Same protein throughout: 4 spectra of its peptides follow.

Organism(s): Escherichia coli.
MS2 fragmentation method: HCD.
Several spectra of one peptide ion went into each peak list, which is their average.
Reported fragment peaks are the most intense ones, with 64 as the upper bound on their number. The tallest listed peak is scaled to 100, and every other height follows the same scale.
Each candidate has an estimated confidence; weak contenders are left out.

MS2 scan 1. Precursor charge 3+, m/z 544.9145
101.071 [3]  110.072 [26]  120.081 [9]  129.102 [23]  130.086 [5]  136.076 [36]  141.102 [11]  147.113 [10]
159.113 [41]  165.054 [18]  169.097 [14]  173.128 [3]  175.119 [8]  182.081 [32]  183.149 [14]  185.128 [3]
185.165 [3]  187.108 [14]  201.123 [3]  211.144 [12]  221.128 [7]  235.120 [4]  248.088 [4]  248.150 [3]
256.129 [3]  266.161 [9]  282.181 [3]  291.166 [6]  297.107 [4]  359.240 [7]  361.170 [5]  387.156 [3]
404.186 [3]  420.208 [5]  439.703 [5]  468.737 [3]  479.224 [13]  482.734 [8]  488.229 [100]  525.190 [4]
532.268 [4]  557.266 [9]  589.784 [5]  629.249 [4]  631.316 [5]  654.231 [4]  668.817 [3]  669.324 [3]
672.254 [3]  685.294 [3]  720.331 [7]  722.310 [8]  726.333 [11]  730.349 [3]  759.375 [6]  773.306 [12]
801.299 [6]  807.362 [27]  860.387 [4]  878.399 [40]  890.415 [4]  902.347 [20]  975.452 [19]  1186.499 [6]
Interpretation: HKAEYTPHVDTGDY
Certainty: confident, 99%
Annotation: imm(H) = 110.072, imm(Y) = 136.076, y1 = 182.081, b2-H2O = 248.150, b2 = 266.161, y2 = 297.107, b8²⁺ = 482.734, b9²⁺ = 532.268, b10²⁺ = 589.784, b12²⁺ = 668.817, b12²⁺+i = 669.324, b13²⁺ = 726.333, b6 = 730.349

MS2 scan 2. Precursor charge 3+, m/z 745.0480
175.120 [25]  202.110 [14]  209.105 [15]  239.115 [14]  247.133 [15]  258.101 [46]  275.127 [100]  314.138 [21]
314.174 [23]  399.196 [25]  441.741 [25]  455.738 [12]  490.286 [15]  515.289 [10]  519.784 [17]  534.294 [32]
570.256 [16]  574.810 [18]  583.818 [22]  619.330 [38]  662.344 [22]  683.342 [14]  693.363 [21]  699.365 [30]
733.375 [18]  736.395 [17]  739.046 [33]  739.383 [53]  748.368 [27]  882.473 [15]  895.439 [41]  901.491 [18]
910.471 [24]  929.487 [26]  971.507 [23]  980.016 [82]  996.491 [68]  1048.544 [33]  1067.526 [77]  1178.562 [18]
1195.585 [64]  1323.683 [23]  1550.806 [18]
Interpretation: HHTGHIGGIKQATFEEMIAR
Certainty: confident, 99%
Annotation: y1 = 175.120, int HT = 239.115, a2 = 247.133, b2 = 275.127, b8²⁺ = 399.196, b9²⁺ = 455.738, y4 = 490.286, b10²⁺ = 519.784, b5 = 570.256, b11-H2O²⁺ = 574.810, b11²⁺ = 583.818, y5 = 619.330, y11²⁺ = 662.344, b6 = 683.342, y19³⁺ = 699.365, precursor-H2O³⁺ = 739.046, precursor-NH3³⁺ = 739.383, y6 = 748.368, a9 = 882.473, y7 = 895.439, b9 = 910.471, y17²⁺ = 929.487, y18-NH3²⁺ = 971.507, y18²⁺ = 980.016, y8 = 996.491, y19²⁺ = 1048.544, y9 = 1067.526, y10-NH3 = 1178.562, y10 = 1195.585, y11 = 1323.683, y14 = 1550.806

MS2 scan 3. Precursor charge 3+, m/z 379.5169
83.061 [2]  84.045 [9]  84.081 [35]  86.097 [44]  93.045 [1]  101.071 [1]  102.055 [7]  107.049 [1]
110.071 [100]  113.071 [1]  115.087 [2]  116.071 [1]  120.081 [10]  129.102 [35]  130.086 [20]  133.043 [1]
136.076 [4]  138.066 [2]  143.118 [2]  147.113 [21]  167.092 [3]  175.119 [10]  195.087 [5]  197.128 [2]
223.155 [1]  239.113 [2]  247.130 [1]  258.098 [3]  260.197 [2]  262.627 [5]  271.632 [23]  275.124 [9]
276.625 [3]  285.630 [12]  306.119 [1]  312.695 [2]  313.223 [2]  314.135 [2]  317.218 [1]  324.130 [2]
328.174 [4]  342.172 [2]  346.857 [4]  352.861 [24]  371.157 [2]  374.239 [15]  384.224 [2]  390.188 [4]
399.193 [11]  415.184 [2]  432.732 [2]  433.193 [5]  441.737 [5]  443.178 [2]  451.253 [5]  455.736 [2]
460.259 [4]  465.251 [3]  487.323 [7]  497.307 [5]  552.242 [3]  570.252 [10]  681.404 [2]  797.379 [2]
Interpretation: H[Phospho]HTGHIGGIK
Certainty: confident, 99%
Annotation: imm(K-NH3) = 84.081, imm(L/I) = 86.097, imm(H) = 110.071, y1-H2O = 129.102, y1-NH3 = 130.086, y1 = 147.113, int GH-CO = 167.092, int GH = 195.087, int HT = 239.113, y2 = 260.197, y6²⁺ = 312.695, y3 = 317.218, precursor-H3PO4³⁺ = 346.857, y4 = 374.239, int HTGH = 433.193, y9-H2O²⁺ = 451.253, y9²⁺ = 460.259, y5 = 487.323, y7 = 681.404

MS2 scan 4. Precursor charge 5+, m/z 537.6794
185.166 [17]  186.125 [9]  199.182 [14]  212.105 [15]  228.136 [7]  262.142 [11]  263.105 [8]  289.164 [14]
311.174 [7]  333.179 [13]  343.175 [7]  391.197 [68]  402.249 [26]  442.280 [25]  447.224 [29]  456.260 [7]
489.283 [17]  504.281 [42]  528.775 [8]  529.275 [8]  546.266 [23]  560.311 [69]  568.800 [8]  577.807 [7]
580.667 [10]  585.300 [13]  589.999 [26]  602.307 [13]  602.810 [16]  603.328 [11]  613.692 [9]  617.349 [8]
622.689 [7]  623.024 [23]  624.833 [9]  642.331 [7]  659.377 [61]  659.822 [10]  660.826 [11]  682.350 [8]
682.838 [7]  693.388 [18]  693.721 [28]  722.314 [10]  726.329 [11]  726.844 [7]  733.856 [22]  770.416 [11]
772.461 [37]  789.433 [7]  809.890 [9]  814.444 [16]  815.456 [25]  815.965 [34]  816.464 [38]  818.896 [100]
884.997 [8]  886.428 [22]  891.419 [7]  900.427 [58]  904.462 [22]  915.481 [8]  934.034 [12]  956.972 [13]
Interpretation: GKHKAEYTPHVDTGDYIIVLNADK
Certainty: confident, 99%
Annotation: b2 = 186.125, int LN = 228.136, y2 = 262.142, y3 = 333.179, y4 = 447.224, b15³⁺ = 546.266, y5 = 560.311, b11²⁺ = 624.833, y6 = 659.377, b12²⁺ = 682.350, y7 = 772.461, b15-H2O²⁺ = 809.890, b15²⁺ = 818.896, b16-H2O²⁺ = 891.419, b16²⁺ = 900.427, b8 = 915.481, b17²⁺ = 956.972

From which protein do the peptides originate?
Large ribosomal subunit protein uL13 (rplM, P0AA10).

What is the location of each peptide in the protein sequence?
GKHKAEYTPHVDTGDYIIVLNADK (38-61), HKAEYTPHVDTGDY (40-53), HHTGHIGGIK (76-85), HHTGHIGGIKQATFEEMIAR (76-95).

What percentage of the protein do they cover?
Residue count: 44 covered of 142 total (31%).